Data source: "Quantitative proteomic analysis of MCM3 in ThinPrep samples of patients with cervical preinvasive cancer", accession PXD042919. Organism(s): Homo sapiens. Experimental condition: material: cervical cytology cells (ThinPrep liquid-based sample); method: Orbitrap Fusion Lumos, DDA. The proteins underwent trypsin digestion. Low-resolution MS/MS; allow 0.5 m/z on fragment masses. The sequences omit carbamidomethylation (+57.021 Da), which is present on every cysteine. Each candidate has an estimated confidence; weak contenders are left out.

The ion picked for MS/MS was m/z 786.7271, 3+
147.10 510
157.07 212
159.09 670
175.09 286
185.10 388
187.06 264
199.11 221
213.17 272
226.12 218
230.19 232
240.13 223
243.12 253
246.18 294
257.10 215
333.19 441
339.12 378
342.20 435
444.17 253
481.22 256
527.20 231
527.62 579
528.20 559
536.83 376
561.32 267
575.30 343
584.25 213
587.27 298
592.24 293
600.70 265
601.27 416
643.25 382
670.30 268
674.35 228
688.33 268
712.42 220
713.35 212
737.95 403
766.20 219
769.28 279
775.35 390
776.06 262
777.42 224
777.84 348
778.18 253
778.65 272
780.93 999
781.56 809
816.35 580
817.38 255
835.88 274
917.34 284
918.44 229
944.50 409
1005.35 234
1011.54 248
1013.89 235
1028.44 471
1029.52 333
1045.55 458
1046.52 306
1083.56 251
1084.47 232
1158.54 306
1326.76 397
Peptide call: QRLECEKQQIQNDLNQWK
Estimated confidence: 0.99
Competing matches: none in contention
Chemical formula: C99H160N32O33S; Monoisotopic mass: 2357.1546 Da; Precursor mass error: +2.1 ppm; Bonds covered: 11 of 17; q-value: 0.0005; Protein match: Desmoplakin (DSP, P15924); Species: Homo sapiens; Observed mass: 2357.159 Da
Identified fragments: y1 +K at 147.10, y2 +W at 333.19, y4 +NQ at 575.30, y5 +L at 688.33, y7 +ND at 917.34, y8 +Q at 1045.55, y9 +I at 1158.54, b4 at 527.20, b6 +CE at 816.35, b7 +K at 944.50, b8(2+) +Q at 536.83, b9(2+) +Q at 601.27, b13(2+) at 835.88, b16(2+) +LNQ at 1013.89, y3-NH3 at 444.17, b11-H2O(2+) at 712.42, a2 at 257.10, b5-NH3 or y5-H2O at 670.30, prec-H2O(3+) at 780.93, immonium W at 159.09, b6 M+1 at 817.38, y8 M+1 at 1046.52